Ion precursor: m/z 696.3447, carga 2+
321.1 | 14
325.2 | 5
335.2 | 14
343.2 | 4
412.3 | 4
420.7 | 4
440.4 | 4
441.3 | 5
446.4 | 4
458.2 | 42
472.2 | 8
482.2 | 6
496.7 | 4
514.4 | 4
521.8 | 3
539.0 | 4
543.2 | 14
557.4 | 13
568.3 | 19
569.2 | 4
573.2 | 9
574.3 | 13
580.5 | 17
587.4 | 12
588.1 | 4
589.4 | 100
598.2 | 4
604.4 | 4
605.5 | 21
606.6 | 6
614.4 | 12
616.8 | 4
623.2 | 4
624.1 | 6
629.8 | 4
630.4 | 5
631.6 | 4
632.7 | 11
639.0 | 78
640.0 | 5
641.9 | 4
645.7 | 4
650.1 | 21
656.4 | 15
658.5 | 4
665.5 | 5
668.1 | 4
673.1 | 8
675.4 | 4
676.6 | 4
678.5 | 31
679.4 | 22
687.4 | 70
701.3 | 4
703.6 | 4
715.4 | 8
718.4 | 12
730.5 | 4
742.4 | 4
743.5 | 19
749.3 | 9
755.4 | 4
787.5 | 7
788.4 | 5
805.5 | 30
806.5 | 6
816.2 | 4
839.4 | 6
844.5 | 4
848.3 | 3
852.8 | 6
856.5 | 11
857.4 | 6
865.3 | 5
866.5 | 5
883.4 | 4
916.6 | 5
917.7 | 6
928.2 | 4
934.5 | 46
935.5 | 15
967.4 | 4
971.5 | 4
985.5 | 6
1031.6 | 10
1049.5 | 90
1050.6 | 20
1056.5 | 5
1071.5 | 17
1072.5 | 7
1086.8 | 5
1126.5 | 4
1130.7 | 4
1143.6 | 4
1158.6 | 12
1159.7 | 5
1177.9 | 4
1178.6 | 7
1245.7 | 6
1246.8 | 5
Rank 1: DVKDESLFHSSK
Match probability: 0.99
Chemical formula: C60H94N16O22; Calculated mass: 1390.6729 Da; Explained intensity: 53%; Bonds covered: 9 of 11; Measured neutral mass: 1390.675 Da; Order not fixed by the main ion series: L7-H9
Ions assigned:
  321.1 y3
  325.2 b3-H2O
  343.2 b3
  458.2 b4 or y4
  587.4 b5 or y5-H2O
  589.4 y10 2+
  639.0 y11 2+
  656.4 b6-H2O
  687.4 precursor-H2O 2+
  718.4 y6
  805.5 y7
  806.5 y7 13C
  934.5 y8
  935.5 y8 13C
  1031.6 y9-H2O
  1049.5 y9
  1050.6 y9 13C
  1071.5 b9
  1072.5 b9 13C
  1158.6 b10
  1245.7 b11
  1246.8 b11 13C

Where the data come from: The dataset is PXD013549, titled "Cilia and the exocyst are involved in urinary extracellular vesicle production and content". The sample derives from Canis lupus familiaris. Recorded for this sample: strain: MDCK; material: extracellular vesicles from conditioned medium; medium: MEM with 5% exosome-depleted FBS; extract: ultracentrifugation pellet, tryptic digest. Digestion protease: trypsin. MS/MS acquired on LTQ Orbitrap Elite. Low-resolution MS/MS; allow 0.5 m/z on fragment masses.